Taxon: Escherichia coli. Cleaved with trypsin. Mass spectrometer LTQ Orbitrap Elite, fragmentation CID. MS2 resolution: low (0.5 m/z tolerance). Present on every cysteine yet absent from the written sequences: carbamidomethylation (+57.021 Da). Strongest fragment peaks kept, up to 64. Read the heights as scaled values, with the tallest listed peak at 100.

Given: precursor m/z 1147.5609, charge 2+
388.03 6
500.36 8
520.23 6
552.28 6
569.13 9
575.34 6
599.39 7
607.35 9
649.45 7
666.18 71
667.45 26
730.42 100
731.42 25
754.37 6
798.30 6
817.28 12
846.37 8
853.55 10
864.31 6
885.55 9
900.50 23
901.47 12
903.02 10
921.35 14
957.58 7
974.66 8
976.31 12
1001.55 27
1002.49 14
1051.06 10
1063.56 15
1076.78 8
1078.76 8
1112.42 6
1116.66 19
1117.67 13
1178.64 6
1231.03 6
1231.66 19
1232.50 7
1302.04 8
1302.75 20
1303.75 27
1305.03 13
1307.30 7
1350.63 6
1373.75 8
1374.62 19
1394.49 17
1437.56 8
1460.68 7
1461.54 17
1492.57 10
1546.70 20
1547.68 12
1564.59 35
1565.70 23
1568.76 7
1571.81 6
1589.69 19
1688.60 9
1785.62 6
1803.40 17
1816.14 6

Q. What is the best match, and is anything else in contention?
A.
1. ASTTMDVQSAADDTGLPM[Oxidation]LVVR (0.99)

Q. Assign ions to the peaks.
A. 730.42 y6; 1564.59 b16; 1001.55 y9; 731.42 y6 iso1; 1565.70 b16 iso1; 900.50 y8; 1546.70 b16-H2O; 1302.75 y12; 1231.66 y11; 1116.66 y10; 1394.49 b14; 1063.56 b11; 1002.49 y9 iso1; 921.35 b9; 1117.67 y10 iso1; 817.28 b8-NH3; 901.47 y8 iso1; 607.35 b6; 1373.75 y13; 1232.50 y11 iso1; 1460.68 y14; 1571.81 y15-NH3; 1178.64 b12

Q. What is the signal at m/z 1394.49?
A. The signal at m/z 1394.49 is annotated b14: the first 14 residues (ASTTMDVQSAADDT), charge 1+.